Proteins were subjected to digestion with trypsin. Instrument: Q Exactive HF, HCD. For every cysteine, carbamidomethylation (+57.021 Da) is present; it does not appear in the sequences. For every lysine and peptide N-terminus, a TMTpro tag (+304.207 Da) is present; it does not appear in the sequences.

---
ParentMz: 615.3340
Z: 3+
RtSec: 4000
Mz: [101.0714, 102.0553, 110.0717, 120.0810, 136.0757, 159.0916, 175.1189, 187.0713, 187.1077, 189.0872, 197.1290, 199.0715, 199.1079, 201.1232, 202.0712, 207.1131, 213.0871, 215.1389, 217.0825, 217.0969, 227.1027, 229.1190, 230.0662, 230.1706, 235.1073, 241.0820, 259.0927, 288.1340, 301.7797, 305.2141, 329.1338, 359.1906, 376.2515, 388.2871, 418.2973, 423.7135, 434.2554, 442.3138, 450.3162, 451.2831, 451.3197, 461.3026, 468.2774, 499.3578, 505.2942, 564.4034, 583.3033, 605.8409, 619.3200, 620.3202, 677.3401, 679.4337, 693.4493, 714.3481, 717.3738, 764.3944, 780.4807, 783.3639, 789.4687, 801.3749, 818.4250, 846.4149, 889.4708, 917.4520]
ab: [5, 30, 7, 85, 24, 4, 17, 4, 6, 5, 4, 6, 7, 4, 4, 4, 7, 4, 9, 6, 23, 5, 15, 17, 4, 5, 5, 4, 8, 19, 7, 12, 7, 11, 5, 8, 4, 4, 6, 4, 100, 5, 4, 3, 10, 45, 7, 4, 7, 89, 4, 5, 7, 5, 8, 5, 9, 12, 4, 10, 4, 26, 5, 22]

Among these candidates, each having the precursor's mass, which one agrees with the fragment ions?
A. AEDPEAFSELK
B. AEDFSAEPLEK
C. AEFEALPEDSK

A. How many b and y ions does each candidate match? 10 for A, 5 for B and 3 for C.

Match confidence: 0.99
Annotated peaks: 451.3197 (y1), 620.3202 (b3), 120.0810 (imm. F), 564.4034 (y2), 102.0553 (imm. E), 846.4149 (b5), 227.1027 (internal PE), 917.4520 (b6), 305.2141 (whole tag), 505.2942 (b2), 217.0825 (internal SE), 780.4807 (y4), 717.3738 (b4), 693.4493 (y3), 199.1079 (internal PE-CO), 376.2515 (b1), 213.0871 (internal DP), 217.0969 (internal FS-H2O), 199.0715 (internal SE-H2O), 189.0872 (internal SE-CO), 818.4250 (a5), 235.1073 (internal FS), 207.1131 (internal FS-CO)